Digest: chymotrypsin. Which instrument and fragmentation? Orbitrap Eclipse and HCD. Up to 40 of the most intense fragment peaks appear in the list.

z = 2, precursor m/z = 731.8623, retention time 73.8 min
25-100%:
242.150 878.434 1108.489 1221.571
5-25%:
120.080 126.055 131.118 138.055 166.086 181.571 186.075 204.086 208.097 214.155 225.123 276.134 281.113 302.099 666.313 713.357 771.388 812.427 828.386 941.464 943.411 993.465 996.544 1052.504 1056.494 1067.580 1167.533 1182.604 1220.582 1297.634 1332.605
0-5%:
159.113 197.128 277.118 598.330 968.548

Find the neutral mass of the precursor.
1461.710 Da, found by subtracting 1.00728 from the m/z and multiplying the difference by 2.

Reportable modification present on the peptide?
Yes. On the peptide: deamidation on N5.

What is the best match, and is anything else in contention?
LQIDN[Deamidated]ARLAADDF
Reliability: confident, 99%

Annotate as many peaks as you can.
120.080 [Imm-F], 166.086 [y1+], 214.155 [a2+], 225.123 [b2-NH3+], 242.150 [b2+], 281.113 [y2+], 302.099 [DN[Deamidated]A internal], 666.313 [y12-H2O++], 812.427 [b7+], 878.434 [y8+], 968.548 [a9+], 993.465 [y9+], 996.544 [b9+], 1067.580 [b10+], 1108.489 [y10+], 1182.604 [b11+], 1221.571 [y11+], 1297.634 [b12+], 1332.605 [y12-NH3+]

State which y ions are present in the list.
y1, y2, y8, y9, y10 and y11.

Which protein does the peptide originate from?
Keratin, type I cytoskeletal 14 (KRT14, P02533), residues 188 to 200 (other genes whose proteins hold it: 6).